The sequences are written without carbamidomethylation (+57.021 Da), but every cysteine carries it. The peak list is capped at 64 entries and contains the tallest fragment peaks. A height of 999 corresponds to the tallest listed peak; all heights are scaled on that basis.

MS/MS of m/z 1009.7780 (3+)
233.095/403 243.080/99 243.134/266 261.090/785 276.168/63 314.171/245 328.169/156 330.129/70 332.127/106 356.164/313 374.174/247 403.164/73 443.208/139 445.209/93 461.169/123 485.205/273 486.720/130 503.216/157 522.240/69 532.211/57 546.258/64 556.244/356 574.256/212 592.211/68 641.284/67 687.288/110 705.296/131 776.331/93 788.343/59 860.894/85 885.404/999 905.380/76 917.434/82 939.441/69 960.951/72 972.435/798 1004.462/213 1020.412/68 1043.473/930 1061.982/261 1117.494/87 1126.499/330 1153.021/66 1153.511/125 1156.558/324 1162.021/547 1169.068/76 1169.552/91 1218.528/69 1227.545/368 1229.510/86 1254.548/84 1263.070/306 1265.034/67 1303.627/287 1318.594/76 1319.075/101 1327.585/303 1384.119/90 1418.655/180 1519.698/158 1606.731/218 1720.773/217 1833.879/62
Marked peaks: {"276.168": "y(2) +TR", "641.284": "y(5) +D(-18.01)HM", "788.343": "y(6) +F", "885.404": "y(7) +P", "443.208": "y(7)^2", "972.435": "y(8) +S", "486.720": "y(8)^2", "1043.473": "y(9) +A", "522.240": "y(9)^2", "1156.558": "y(10) +I", "1303.627": "y(11) +F", "1418.655": "y(12) +D", "1519.698": "y(13) +T", "1606.731": "y(14) +S", "1720.773": "y(15) +N", "860.894": "y(15)^2", "1833.879": "y(16) +L", "917.434": "y(16)^2", "960.951": "y(17)^2 +S", "1004.462": "y(18)^2 +S", "1061.982": "y(19)^2 +D", "1126.499": "y(20)^2 +E", "1162.021": "y(21)^2 +A", "1227.545": "y(22)^2 +M", "1263.070": "y(23)^2 +A", "1327.585": "y(24)^2 +E", "1384.119": "y(25)^2 +I", "261.090": "b(2) +EM", "374.174": "b(3) +I", "503.216": "b(4) +E", "574.256": "b(5) +A", "705.296": "b(6) +M", "776.331": "b(7) +A", "905.380": "b(8) +E", "1020.412": "b(9) +D", "1117.494": "y(20)-H2O^2", "1153.021": "y(21)-H2O^2", "1153.511": "y(21)-NH3^2", "1218.528": "y(22)-H2O^2", "1254.548": "y(23)-NH3^2", "1319.075": "y(24)-NH3^2", "243.080": "b(2)-H2O", "356.164": "b(3)-H2O", "485.205": "b(4)-H2O", "556.244": "b(5)-H2O", "687.288": "b(6)-H2O", "233.095": "a(2)", "546.258": "a(5)", "243.134": "IE internal", "314.171": "IEA internal", "332.127": "EAM internal", "403.164": "EAMA internal", "445.209": "MIEA internal"}
Putative IDs: {"EMIEAMAEDSSLNSTDFIASPFD(-18.01)HMTR": "80%"}

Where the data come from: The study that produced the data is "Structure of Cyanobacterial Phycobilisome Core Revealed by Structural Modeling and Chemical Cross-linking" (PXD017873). The sample was prepared from Synechocystis sp. PCC 6803 substr. GT-S. The sample: treatment: BS3 chemical cross-linking. Protease for the digest: trypsin. Measurements were performed with Q Exactive HF as the instrument.